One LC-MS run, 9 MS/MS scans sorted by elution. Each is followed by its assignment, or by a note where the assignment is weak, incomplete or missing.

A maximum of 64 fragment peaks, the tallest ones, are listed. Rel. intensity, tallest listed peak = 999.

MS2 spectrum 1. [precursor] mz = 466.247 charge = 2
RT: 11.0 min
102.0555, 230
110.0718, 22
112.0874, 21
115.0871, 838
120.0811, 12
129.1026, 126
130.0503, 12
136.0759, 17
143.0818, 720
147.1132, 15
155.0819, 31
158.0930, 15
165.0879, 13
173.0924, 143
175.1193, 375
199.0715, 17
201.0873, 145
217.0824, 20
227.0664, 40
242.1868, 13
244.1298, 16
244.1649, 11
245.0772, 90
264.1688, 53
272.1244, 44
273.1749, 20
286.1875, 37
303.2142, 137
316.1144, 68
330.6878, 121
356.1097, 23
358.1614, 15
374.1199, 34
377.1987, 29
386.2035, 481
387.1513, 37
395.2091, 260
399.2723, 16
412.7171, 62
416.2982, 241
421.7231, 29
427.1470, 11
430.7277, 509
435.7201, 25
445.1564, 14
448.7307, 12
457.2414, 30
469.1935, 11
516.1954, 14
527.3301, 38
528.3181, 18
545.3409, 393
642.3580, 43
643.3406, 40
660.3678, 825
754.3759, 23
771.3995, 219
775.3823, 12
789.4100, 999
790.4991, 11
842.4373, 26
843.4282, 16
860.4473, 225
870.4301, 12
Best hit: AEDAELRK (confidence 0.95)
Peak assignments:
102.0555	immonium E
112.0874	immonium R-NH3
129.1026	y1-H2O
147.1132	y1
173.0924	a2
201.0873	b2
264.1688	y4-H2O++
273.1749	y4++
286.1875	y2-NH3
303.2142	y2
316.1144	b3
387.1513	b4
399.2723	y3-NH3
416.2982	y3
421.7231	y7-H2O++
430.7277	y7++
445.1564	int(EDAE)
457.2414	precursor-H2O++
516.1954	b5
527.3301	y4-H2O
528.3181	y4-NH3
545.3409	y4
842.4373	y7-H2O
843.4282	y7-NH3
860.4473	y7

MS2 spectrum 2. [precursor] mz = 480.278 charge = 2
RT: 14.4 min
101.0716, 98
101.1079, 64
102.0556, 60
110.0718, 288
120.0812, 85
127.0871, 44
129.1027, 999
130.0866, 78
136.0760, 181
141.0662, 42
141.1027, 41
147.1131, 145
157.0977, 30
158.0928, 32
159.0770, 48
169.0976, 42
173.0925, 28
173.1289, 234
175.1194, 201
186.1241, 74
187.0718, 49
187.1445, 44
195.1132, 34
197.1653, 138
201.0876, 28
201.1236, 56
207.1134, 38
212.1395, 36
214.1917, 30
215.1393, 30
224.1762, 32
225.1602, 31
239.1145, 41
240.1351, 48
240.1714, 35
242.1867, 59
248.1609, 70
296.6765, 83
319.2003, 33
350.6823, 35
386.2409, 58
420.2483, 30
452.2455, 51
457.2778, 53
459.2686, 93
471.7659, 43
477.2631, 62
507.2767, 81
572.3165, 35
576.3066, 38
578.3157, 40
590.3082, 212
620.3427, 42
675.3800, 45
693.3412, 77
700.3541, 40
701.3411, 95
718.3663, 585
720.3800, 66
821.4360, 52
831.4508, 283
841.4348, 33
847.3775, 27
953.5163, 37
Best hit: KIQMGNIR (confidence 0.95)
Peak assignments:
101.0716	immonium Q
101.1079	a1
158.0928	y1-NH3
175.1194	y1
214.1917	a2
224.1762	b2-H2O
225.1602	b2-NH3
242.1867	b2
459.2686	y4
471.7659	precursor-NH3++
590.3082	y5
701.3411	y6-NH3
718.3663	y6
831.4508	y7

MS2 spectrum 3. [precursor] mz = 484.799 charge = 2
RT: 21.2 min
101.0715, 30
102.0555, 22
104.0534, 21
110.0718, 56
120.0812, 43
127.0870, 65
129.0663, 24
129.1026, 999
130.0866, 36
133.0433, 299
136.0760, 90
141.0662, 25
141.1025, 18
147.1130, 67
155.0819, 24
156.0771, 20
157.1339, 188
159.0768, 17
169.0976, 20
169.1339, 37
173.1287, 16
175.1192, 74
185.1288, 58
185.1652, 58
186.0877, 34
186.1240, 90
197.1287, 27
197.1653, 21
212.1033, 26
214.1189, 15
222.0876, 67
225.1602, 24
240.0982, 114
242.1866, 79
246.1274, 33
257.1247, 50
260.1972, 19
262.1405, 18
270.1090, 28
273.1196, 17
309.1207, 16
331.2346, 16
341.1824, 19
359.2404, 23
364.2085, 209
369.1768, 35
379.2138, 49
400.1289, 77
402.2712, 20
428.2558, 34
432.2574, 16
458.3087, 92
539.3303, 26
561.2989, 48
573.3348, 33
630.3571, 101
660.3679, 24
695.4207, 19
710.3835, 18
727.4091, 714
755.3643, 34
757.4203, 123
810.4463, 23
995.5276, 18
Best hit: KLPQQNLK (confidence 0.45); other (confidence 0.55)
Peak assignments:
101.0715	immonium Q
129.1026	y1-H2O
130.0866	y1-NH3
147.1130	y1
225.1602	b2-NH3
242.1866	b2
260.1972	y2
364.2085	y6++
630.3571	y5
710.3835	y6-NH3
727.4091	y6
Probable co-eluting peptide: ALGGASGQDGVHAALK (3+, m/z 484.59): b2 185.1288, y3 331.2346, y4 402.2712, y5 539.3303, y7 695.4207, y8 810.4463, y10 995.5276

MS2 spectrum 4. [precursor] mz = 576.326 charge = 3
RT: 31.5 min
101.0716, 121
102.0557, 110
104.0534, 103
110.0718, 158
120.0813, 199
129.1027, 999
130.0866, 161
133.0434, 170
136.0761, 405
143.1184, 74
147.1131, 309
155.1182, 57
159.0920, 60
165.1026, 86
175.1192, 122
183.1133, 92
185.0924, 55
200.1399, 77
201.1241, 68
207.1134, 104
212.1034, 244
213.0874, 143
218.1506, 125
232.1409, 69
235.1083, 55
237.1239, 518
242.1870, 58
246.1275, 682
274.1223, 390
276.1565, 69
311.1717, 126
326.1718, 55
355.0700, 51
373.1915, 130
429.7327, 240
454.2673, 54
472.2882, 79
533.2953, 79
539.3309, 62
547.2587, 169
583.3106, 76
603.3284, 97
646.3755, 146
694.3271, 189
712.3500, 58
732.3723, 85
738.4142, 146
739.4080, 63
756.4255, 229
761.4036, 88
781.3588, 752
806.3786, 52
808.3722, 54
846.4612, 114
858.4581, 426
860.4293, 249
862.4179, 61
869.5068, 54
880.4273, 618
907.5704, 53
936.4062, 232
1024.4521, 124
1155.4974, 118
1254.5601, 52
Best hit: unassigned
Some peaks fit a peptide that may have been co-isolated: C[+57.0215]LVSFSNNGR (2+, m/z 577.28): y1 175.1192, y2 232.1409, b2 274.1223, b3 373.1915, y5 547.2587, b6 694.3271, y7 781.3588, y8 880.4273

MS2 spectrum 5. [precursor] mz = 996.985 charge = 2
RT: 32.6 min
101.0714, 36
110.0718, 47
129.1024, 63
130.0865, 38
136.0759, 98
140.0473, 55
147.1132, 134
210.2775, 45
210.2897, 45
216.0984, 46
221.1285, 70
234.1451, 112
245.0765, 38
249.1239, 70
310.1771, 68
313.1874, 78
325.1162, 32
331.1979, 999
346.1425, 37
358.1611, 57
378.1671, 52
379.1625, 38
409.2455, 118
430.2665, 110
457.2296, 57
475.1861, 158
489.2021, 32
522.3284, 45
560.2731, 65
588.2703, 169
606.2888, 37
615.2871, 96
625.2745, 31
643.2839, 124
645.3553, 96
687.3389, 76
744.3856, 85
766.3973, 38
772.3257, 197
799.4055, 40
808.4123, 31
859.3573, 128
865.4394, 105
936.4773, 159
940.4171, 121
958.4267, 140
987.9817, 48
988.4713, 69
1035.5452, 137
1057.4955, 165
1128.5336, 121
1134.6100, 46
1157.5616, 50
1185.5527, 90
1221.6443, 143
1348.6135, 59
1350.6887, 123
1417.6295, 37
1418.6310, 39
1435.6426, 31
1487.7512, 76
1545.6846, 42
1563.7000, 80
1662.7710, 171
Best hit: none found

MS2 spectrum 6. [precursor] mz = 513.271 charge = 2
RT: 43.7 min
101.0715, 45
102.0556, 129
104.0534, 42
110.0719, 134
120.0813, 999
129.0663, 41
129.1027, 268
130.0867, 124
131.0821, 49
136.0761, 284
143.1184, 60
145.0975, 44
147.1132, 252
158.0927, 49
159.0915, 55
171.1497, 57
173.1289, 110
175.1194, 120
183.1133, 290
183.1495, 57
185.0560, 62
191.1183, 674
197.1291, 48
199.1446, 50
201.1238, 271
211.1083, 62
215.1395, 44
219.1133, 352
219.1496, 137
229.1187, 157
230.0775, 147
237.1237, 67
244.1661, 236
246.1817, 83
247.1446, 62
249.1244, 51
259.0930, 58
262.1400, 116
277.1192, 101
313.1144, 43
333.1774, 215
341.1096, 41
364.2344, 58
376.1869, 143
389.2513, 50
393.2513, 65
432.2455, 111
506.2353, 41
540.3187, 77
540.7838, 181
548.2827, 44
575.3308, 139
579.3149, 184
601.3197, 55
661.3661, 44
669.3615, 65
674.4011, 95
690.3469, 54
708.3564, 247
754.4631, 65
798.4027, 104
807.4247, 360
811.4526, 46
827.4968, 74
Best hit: AFEVGEFVK (confidence 0.50); AFVEGEFVK (confidence 0.30); other (confidence 0.20)
Peak assignments for the leading candidate:
102.0556	immonium E
120.0813	immonium F
129.1027	y1-H2O
130.0867	y1-NH3
147.1132	y1
191.1183	a2
219.1133	b2
246.1817	y2
376.1869	int(FEV)
393.2513	y3
579.3149	y5
807.4247	y7

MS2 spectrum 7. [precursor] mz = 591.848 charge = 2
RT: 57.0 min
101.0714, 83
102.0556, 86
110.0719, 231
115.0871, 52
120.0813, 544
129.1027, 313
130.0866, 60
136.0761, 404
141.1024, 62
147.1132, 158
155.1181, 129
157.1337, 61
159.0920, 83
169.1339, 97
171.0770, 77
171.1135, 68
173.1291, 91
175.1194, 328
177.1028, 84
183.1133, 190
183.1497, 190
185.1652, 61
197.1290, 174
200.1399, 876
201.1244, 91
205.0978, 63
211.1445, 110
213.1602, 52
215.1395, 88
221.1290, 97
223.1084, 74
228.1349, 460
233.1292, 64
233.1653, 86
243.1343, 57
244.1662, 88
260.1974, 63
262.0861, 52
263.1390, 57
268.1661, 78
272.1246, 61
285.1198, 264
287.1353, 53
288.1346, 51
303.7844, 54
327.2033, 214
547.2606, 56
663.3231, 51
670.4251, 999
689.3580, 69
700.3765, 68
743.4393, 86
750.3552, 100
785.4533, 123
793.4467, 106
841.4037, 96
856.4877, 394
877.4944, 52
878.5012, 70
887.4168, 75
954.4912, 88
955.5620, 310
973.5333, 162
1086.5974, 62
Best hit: NLVADPLATLR (confidence 0.85); other (confidence 0.15)
Peak assignments:
175.1194	y1
200.1399	a2
228.1349	b2
327.2033	b3
670.4251	y6
785.4533	y7
856.4877	y8
955.5620	y9

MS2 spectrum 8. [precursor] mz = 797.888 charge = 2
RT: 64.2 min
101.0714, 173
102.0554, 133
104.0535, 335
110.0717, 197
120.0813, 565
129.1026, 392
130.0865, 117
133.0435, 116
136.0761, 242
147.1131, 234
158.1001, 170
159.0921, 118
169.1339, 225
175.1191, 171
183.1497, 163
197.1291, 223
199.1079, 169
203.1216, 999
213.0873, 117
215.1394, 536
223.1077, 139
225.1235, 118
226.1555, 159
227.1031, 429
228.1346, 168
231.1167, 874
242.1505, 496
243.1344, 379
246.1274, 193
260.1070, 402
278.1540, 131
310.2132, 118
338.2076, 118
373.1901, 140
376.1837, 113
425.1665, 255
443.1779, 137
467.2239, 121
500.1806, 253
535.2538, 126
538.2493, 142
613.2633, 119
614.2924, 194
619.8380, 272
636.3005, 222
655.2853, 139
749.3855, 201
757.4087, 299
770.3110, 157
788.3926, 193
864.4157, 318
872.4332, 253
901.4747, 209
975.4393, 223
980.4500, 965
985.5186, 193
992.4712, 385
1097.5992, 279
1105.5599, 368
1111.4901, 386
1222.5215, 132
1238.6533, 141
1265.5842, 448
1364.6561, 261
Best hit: EILQMPIDFNSC[+57.0215]K (confidence 0.95)
Peak assignments:
101.0714	immonium Q
102.0554	a1
104.0535	immonium M
120.0813	immonium F
129.1026	y1-H2O
130.0865	y1-NH3
133.0435	immonium C(cam)
147.1131	y1
215.1394	a2
225.1235	b2-H2O
243.1344	b2
338.2076	b3-H2O
373.1901	int(LQM)
376.1837	int(IDF)
655.2853	y5
770.3110	y6
980.4500	y8
1111.4901	y9
1222.5215	y10-NH3

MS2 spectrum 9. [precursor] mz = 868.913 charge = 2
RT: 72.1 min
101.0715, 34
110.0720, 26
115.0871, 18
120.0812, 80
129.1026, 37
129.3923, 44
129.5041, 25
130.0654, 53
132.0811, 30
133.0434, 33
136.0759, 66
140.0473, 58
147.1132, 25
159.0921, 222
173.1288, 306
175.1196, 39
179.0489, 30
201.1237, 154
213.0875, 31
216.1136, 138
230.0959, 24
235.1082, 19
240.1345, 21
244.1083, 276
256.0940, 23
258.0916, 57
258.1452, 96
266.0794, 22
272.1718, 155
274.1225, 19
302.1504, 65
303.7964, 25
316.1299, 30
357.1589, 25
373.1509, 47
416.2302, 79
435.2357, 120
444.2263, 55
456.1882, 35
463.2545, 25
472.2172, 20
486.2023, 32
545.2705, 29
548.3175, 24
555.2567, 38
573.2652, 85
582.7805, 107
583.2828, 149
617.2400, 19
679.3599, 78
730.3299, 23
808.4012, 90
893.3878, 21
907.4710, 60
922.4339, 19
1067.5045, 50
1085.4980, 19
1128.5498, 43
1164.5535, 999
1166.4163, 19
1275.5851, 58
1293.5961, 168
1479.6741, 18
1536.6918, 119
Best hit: no reliable match

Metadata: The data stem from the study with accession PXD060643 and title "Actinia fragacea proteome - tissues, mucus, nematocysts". The sample was obtained from Actinia fragacea. Proteome survey of the sea anemone Actinia fragacea, comparing the venomous nematocyst extract with four tissues (acrorhagi, tentacles, mesenteric filaments, column) and mucus secretion. Nematocysts were isolated from pooled tentacles of specimen batches, and tissues and mucus were dissected from three specimens, to catalogue toxins, antimicrobial peptides and other bioactive proteins. Conditions of this sample: extract: SDT buffer protein extract, trypsin digest. enzyme=trypsin. Instrument: Q Exactive HF (fragmentation by HCD).